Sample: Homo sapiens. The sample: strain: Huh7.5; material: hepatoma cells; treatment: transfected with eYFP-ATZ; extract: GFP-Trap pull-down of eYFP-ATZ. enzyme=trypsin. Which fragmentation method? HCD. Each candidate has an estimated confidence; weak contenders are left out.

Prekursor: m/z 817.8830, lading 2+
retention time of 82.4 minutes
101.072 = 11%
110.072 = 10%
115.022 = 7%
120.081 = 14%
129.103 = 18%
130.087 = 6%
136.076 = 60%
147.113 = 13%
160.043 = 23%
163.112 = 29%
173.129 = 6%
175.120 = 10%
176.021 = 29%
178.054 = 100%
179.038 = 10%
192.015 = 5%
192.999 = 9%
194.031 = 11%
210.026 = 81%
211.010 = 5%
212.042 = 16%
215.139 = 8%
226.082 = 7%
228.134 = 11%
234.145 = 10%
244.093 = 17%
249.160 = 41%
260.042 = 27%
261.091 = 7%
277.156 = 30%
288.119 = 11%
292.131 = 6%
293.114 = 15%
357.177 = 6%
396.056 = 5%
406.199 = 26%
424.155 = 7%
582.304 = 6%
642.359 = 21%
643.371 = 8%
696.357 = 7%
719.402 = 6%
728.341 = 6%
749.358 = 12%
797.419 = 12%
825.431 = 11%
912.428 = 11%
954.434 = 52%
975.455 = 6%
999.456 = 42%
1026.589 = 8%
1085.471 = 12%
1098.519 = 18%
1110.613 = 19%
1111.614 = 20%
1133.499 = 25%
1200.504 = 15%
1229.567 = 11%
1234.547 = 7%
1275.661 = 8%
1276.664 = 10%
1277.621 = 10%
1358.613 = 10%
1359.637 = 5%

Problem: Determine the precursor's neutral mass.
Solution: The value is 1633.751 Da, the product of (m/z − 1.00728) and 2.

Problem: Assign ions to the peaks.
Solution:
- 101.072: imm Q
- 129.103: y1-H2O
- 130.087: y1-NH3
- 136.076: imm Y
- 147.113: y1
- 234.145: y2
- 249.160: a2
- 277.156: b2
- 406.199: b3
- 424.155: int YEM
- 749.358: y6
- 912.428: y7
- 999.456: y8
- 1098.519: y9
- 1229.567: y10
- 1358.613: y11

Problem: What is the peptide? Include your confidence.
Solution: LYEMVSYC[Carbamidomethyl]QNISK
Conf.: 99%
Likely interfering peptide: SGYQDMPEYENFR, 2+, precursor 818.34. Ions: y1 175.120, y5 728.341, y7 954.434, y8 1085.471, y9 1200.504